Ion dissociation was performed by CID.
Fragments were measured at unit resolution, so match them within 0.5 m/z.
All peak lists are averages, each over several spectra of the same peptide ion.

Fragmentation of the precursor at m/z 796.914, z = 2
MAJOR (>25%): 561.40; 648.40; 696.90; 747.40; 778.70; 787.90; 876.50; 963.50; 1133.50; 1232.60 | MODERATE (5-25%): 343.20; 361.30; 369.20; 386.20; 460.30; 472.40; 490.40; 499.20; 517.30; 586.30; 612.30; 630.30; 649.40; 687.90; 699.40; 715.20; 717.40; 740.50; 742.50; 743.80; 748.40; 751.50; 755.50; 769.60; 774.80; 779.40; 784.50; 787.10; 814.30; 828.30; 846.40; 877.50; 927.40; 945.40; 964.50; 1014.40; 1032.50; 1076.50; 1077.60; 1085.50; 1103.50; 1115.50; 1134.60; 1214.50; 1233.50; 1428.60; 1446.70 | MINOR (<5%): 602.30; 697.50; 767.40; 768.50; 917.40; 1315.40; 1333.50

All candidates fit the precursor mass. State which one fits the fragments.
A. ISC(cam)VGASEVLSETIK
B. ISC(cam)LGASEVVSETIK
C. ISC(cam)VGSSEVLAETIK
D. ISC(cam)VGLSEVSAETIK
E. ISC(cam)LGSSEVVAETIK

D (ISC(cam)VGLSEVSAETIK). Count of matched b and y ions: 12 for A, 10 for B, 14 for C, 22 for D and 10 for E.

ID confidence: 99%
Fragment assignments: b3-H2O or y3-H2O at 343.20 | y3 or b3 at 361.30 | b4 at 460.30 | y4-H2O at 472.40 | y4 at 490.40 | b5-H2O at 499.20 | b5 at 517.30 | y5 at 561.40 | a6 at 602.30 | b6-H2O at 612.30 | b6 at 630.30 | y6 at 648.40 | y6 M+1 at 649.40 | y13-H2O^2+ at 687.90 | y13^2+ at 696.90 | b7-H2O at 699.40 | b7 at 717.40 | y14^2+ at 740.50 | y7 at 747.40 | y7 M+1 at 748.40 | prec-H2O^2+ at 787.90 | b8-H2O at 828.30 | b8 at 846.40 | y8 at 876.50 | y8 M+1 at 877.50 | a9 at 917.40 | b9-H2O at 927.40 | b9 at 945.40 | y9 at 963.50 | y9 M+1 at 964.50 | b10-H2O at 1014.40 | b10 at 1032.50 | y10 at 1076.50 | y10 M+1 at 1077.60 | b11-H2O at 1085.50 | b11 at 1103.50 | y11-H2O at 1115.50 | y11 at 1133.50 | y11 M+1 at 1134.60 | b12-H2O at 1214.50 | y12 or b12 at 1232.60 | b13 at 1333.50 | b14-H2O at 1428.60 | b14 at 1446.70